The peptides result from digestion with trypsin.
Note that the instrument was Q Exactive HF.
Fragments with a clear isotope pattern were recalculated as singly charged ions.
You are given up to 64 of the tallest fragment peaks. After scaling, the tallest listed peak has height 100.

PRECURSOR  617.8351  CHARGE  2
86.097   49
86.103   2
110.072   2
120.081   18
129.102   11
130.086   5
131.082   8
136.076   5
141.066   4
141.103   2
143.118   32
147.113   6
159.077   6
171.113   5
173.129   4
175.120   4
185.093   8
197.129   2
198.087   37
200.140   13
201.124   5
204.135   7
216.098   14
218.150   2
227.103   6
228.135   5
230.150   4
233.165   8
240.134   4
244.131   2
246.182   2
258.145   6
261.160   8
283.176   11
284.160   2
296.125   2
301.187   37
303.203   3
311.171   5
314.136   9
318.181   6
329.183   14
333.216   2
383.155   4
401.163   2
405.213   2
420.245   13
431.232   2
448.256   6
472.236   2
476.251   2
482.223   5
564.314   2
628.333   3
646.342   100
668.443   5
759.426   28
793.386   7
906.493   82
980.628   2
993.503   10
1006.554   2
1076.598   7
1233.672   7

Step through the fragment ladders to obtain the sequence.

The 2+ precursor ion, m/z 617.8351, has neutral mass 1233.656 Da.

y series, read from the C-terminus, beginning at water plus a proton (19.018):
y1 147.113: +128.095 = K
y2 246.182: +99.069 = V
y3 333.216: +87.034 = S
y4 420.245: +87.029 = S
y6 646.342: +226.097 = possibly E + P (order not shown)
y7 759.426: +113.084 = L/I
y8 906.493: +147.067 = F
y10 1076.598: +170.105 = possibly A + V, or G + L/I (order not shown)
MH+ minus the last y ion: 158.06 = possibly A + S, or G + T (order not shown)

Reading from the N-terminal end, the b series starts at a proton (1.007):
b2 159.077: +158.070 = possibly A + S, or G + T (order not shown)
b3 216.098: +57.021 = G
b4 329.183: +113.085 = L/I
b5 476.251: +147.068 = F

These steps get as far as [gap 158.070]GLFL[gap 226.097]SSVK, leaving the gaps open. Each L may be isoleucine.

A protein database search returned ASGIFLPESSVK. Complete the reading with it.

The gap of 158.070 is AS, calculated 158.069.
The gap of 226.097 is PE, calculated 226.095.
The whole peptide comes to 1233.661 Da, against 1233.656 measured.

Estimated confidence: 99%
Fragment assignments:
* 646.342 = y6
* 906.493 = y8
* 86.097 = imm. L/I
* 301.187 = a4
* 198.087 = b3-H2O
* 143.118 = internal-GI-CO
* 759.426 = y7
* 120.081 = imm. F
* 216.098 = b3
* 329.183 = b4
* 420.245 = y4
* 129.102 = y1-H2O
* 314.136 = internal-PES
* 131.082 = a2
* 233.165 = internal-IF-CO
* 261.160 = internal-IF
* 1076.598 = y10
* 147.113 = y1
* 318.181 = internal-GIF
* 258.145 = internal-SGI
* 159.077 = b2
* 227.103 = internal-PE
* 448.256 = a5
* 130.086 = y1-NH3
* 171.113 = internal-GI
* 311.171 = b4-H2O
* 240.134 = internal-SGI-H2O
* 141.066 = b2-H2O
* 628.333 = y6-H2O
* 405.213 = internal-SGIF
* 476.251 = b5
* 333.216 = y3
* 296.125 = internal-PES-H2O
* 246.182 = y2